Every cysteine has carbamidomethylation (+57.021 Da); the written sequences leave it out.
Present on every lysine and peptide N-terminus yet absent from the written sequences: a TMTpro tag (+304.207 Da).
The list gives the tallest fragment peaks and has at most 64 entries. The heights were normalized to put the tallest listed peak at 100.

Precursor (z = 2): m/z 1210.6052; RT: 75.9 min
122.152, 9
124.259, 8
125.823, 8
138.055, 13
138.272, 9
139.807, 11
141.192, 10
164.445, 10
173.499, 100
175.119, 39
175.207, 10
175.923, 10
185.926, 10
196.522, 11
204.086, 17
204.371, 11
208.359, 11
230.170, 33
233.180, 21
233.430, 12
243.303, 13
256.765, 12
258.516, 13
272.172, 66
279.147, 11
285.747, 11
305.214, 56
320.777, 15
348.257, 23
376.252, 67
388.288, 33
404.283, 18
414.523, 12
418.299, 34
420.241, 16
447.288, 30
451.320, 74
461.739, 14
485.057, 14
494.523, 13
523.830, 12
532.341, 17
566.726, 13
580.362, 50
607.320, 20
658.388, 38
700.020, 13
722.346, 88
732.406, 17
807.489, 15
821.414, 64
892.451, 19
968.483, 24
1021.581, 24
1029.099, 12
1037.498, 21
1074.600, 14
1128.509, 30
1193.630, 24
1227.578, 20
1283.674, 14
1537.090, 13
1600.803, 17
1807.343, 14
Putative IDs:
* AACDVFCVGDDVNIEK, 0.99
Chemical formula: C91[13C]14H168N22[15N]4O34S2
Calculated monoisotopic mass: 2419.2009 Da
Precursor mass error: -2.1 ppm
Explained intensity: 41%
Bond coverage: 12 of 15
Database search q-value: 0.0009
Precursor neutral mass: 2419.196 Da
Residues the ladder does not order: G9-D10, D11-V12, N13-I14
Fragment annotation: y1 (451.320); y2 (580.362); y4 (807.489); y6 (1021.581); y8 (1193.630); b1 (376.252); b2 (447.288); b3 (607.320); b4 (722.346); b5 (821.414); b6 (968.483); b7 (1128.509); b8 (1227.578); a1 (348.257); tag ion (305.214)

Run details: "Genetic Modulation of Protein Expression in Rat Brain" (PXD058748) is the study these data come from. The sample comes from Rattus norvegicus. Conditions of this sample: material: whole brain. Enzyme: trypsin. Mass spectrometer Orbitrap Fusion, fragmentation HCD.